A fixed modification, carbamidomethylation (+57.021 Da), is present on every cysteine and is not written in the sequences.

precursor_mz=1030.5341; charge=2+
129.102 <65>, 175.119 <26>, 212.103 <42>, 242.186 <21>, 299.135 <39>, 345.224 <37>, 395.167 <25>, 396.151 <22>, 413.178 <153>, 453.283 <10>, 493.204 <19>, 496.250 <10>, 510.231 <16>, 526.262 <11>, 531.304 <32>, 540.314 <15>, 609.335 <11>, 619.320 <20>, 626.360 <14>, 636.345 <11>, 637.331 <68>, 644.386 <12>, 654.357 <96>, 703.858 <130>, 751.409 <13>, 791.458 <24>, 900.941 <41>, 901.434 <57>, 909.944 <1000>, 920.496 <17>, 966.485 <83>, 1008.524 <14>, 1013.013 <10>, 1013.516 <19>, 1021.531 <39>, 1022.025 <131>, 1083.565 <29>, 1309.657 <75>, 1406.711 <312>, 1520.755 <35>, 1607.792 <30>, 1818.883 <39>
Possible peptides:
#1 KIPNSNPPEYEFLWGLR (99%)
Modified residues: none
Elemental formula: C97H142N24O26
Calculated monoisotopic mass: 2059.0527 Da
Intensity explained: 92%
Cleavages seen: 13 of 16
Neutral mass: 2059.054 Da
Peak identities: {"175.119": "y1", "212.103": "internal PN", "242.186": "b2", "299.135": "internal PNS", "345.224": "y3", "413.178": "internal PNSN", "453.283": "b4", "510.231": "internal PNSNP", "531.304": "y4", "540.314": "b5", "626.360": "a6", "636.345": "b6-H2O", "637.331": "b6-NH3", "644.386": "y5", "654.357": "b6", "703.858": "y11++", "751.409": "b7", "791.458": "y6", "900.941": "y15-H2O++", "901.434": "y15-NH3++", "909.944": "y15++", "920.496": "y7", "966.485": "y16++", "1021.531": "parent-H2O++", "1022.025": "parent-NH3++", "1083.565": "y8", "1309.657": "y10", "1406.711": "y11", "1520.755": "y12", "1607.792": "y13", "1818.883": "y15"}

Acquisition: Conditions of this sample: run type: standard. Acquired with HCD fragmentation. These are synthetic peptides, not a digest.